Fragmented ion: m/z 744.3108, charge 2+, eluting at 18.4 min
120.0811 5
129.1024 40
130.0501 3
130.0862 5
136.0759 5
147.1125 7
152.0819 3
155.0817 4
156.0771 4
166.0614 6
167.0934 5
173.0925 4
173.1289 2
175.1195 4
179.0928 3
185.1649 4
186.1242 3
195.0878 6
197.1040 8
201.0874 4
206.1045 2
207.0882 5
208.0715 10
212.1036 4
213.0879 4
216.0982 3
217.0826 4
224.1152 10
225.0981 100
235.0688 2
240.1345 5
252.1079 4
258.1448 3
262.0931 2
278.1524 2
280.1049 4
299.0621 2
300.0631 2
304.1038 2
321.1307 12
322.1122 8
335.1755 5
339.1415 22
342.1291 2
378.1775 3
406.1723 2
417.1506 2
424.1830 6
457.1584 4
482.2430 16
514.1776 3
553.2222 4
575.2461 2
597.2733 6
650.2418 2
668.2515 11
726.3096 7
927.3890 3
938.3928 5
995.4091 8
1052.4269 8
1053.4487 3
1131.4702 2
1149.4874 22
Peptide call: SHNPGGPDEDFGMK (prob. 90%)
Theoretical neutral mass: 1486.6147 Da; Precursor mass error: -5.1 ppm; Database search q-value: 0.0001; Observed mass: 1486.607 Da
Fragment annotation:
mz,ion
120.0811,imm F
129.1024,y1-H2O+
130.0862,y1-NH3+
147.1125,y1+
155.0817,int(PG)
197.1040,a2+
207.0882,b2-H2O+
212.1036,int(NP)
213.0879,int(PD)
224.1152,int(HN-CO)
225.0981,b2+
252.1079,int(HN)
278.1524,y2+
321.1307,b3-H2O+
322.1122,b3-NH3+
335.1755,y3+
339.1415,b3+
342.1291,int(PDE)
424.1830,int(PGGPD)
457.1584,int(PDED)
482.2430,y4+
553.2222,int(PGGPDE)
575.2461,y11++
597.2733,y5+
726.3096,y6+
938.3928,y8+
995.4091,y9+
1052.4269,y10+
1131.4702,y11-H2O+
1149.4874,y11+

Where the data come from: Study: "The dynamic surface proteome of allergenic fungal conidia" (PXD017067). Sample details: organism: Alternaria alternata; material: resting conidia. Peptides were produced with trypsin as the protease. Acquisition instrument: Q Exactive.